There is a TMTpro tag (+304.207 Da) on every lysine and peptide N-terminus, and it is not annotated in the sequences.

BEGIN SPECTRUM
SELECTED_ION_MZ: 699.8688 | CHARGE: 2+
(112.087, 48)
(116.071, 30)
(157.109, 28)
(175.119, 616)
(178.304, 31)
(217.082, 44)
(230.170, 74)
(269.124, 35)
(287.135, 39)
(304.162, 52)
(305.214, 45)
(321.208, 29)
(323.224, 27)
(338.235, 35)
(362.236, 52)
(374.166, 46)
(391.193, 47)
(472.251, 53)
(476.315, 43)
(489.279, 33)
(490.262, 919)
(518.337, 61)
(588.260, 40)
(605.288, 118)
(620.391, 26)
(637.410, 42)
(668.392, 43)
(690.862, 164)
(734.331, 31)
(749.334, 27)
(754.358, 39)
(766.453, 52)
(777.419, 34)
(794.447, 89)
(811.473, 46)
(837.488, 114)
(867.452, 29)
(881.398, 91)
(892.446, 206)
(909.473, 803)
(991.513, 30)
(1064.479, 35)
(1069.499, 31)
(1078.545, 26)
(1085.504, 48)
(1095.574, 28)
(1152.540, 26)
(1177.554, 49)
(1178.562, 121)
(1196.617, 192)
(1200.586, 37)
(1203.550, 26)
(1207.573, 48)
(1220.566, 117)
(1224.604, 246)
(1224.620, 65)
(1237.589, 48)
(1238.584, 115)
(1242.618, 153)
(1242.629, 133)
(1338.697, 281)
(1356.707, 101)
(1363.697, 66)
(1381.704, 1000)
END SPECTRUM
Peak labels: {"175.119": "y1", "304.162": "y2", "391.193": "y3", "490.262": "y4", "605.288": "y5", "734.331": "y6", "881.398": "y7", "362.236": "b1", "518.337": "b2", "794.447": "b4", "909.473": "b5", "1095.574": "b7", "1224.620": "b8", "157.109": "y1-H2O", "287.135": "y2-NH3", "374.166": "y3-NH3", "472.251": "y4-H2O", "588.260": "y5-NH3", "777.419": "b4-NH3", "892.446": "b5-NH3", "991.513": "b6-NH3", "1078.545": "b7-NH3", "637.410": "a3", "766.453": "a4", "1196.617": "a8", "690.862": "parent-H2O++", "217.082": "SE internal", "112.087": "Imm-R-NH3", "305.214": "cleaved tag"}
Matches:
1. GRFEDVSER [99%]
Chemical formula: C53[13C]7H96N16[15N]2O20 | Calculated mass: 1397.7224 Da | Precursor error: +0.5 ppm | Intensity explained: 55% | Bonds covered: 8 of 8 | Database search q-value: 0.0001 | Observed mass: 1397.723 Da | Stretches of unproven order: none

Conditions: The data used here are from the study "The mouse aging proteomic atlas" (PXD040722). Derived from Mus musculus. Experimental condition: strain: C57BL/6J; genotype: wild type; mixed in run: ages 6, 15, 24 and 30 months. The proteins underwent trypsin digestion. Recorded on Orbitrap Fusion Lumos.